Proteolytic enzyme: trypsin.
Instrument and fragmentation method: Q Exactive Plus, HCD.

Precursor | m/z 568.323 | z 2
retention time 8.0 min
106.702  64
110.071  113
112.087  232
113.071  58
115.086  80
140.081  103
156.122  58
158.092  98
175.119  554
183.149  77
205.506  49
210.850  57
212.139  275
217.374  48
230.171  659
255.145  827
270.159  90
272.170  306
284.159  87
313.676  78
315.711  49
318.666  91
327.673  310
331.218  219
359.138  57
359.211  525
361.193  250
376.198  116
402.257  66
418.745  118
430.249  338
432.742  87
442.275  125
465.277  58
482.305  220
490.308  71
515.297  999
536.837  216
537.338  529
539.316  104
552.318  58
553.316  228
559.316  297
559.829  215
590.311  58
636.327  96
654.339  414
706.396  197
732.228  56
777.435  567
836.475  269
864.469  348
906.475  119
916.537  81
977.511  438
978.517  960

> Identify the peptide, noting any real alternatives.
1. [TMT6plex]-EAHSPLPR | 0.99

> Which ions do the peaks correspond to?
ion	m/z
y2-NH3	255.145
intact tag	230.171
y7	777.435
y1	175.119
b1	359.211
b4	654.339
b6	864.469
b2	430.249
b4++	327.673
y2	272.170
prec-H2O++	559.316
a6	836.475
imm(R-NH3)	112.087
y4	482.305
a1	331.218
y6	706.396
b5++	376.198
imm(H)	110.071
a3	539.316
y1-NH3	158.092
b4-H2O	636.327
b4-H2O++	318.666
b6++	432.742
a2	402.257
y5-NH3	552.318
y4-NH3	465.277

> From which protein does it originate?
2-keto-4-pentenoate hydratase (EKJ_23430, A0A3T1CKH9), residues 70 to 77 (other genes whose proteins hold it: 1).

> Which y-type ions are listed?
y1, y2, y4, y6 and y7.